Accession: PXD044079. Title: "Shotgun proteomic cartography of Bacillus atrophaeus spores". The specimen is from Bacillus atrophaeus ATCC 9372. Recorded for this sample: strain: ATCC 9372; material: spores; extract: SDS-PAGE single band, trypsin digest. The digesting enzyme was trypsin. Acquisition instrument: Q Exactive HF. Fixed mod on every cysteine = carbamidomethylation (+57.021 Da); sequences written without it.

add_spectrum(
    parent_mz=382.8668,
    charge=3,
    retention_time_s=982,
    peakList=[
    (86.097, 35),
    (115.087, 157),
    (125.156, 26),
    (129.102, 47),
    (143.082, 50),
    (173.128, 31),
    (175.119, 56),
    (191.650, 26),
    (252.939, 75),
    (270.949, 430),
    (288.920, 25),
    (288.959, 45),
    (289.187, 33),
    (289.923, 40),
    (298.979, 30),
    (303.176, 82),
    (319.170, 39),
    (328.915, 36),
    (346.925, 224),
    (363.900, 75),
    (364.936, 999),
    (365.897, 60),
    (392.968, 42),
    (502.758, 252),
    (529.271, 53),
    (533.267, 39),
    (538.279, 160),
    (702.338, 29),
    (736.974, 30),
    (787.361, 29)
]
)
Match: AASLRDTEQR (confident)
Modified residues: none; Calculated monoisotopic mass: 1145.5789 Da; Precursor mass error: -0.3 ppm; Intensity explained: 28%; Bond coverage: 5 of 9; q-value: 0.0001; Observed mass: 1145.579 Da; Stretches of unproven order: S3-D6, T7-E8
Matched peaks: 175.119 = y1; 303.176 = y2; 533.267 = y4; 502.758 = y8++; 538.279 = y9++; 143.082 = b2; 787.361 = y6-NH3; 529.271 = y9-H2O++; 115.087 = a2; 86.097 = imm(L/I)